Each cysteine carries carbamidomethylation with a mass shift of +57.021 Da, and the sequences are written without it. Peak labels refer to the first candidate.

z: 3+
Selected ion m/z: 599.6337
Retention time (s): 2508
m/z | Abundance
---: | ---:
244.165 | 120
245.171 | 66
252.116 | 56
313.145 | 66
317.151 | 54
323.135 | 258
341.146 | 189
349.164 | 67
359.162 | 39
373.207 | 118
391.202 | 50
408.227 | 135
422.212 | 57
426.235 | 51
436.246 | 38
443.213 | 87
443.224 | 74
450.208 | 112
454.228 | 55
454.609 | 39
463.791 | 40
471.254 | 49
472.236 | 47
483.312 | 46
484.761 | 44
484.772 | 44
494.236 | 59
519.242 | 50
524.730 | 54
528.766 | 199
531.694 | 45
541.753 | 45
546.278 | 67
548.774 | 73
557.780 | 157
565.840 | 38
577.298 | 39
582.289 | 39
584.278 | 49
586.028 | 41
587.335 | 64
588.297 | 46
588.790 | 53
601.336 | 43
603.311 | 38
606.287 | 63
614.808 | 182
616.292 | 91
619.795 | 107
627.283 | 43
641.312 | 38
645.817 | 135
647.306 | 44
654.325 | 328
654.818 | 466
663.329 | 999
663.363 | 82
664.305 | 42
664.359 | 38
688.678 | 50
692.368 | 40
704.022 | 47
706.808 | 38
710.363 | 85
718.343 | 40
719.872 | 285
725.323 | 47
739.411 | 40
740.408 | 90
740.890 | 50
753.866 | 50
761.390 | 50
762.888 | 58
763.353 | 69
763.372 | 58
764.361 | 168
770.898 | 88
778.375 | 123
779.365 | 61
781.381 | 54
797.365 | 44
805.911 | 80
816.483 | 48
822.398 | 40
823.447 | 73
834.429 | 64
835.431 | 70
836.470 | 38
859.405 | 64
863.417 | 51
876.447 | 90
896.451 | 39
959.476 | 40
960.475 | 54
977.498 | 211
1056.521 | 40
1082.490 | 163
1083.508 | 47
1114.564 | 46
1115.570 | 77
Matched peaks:
244.165,y2+ +PK
373.207,y3+ +E
616.292,y5+ +EN
763.353,y6+ +F
876.447,y7+ +L
977.498,y8+ +T
1114.564,y9+ +H
557.780,y9++
614.808,y10++ +N
663.329,y11++ +P
719.872,y12++ +L
805.911,y14++ +AT
834.429,y15++ +G
359.162,b4+
472.236,b5+ +L
859.405,y7-NH3+
959.476,y8-H2O+
960.475,y8-NH3+
548.774,y9-H2O++
606.287,y10-NH3++
654.325,y11-H2O++
654.818,y11-NH3++
761.390,y13-H2O++
341.146,b4-H2O+
454.228,b5-H2O+
582.289,b11-H2O++
647.306,b12-NH3++
349.164,int PNH
426.235,int TLPN
450.208,int PNHT
710.363,int PNHTLF
Best hit: EGATLPNHTLFENEPK
Certainty: very strong, 99%
Alternatives: n/a
Mods: none
Formula: C79H121N21O27
Calculated mass: 1795.8741 Da
Error: +2.9 ppm
Explained intensity: 50%
Cleavages seen: 12 of 15
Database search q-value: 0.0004
Observed mass: 1795.879 Da
Order not fixed by the main ion series: A3-T4, E12-N13, P15-K16

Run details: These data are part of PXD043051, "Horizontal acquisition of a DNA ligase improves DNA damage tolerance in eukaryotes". This sample is of Adineta vaga origin. Digestion enzyme: trypsin. Instrument used: timsTOF Pro.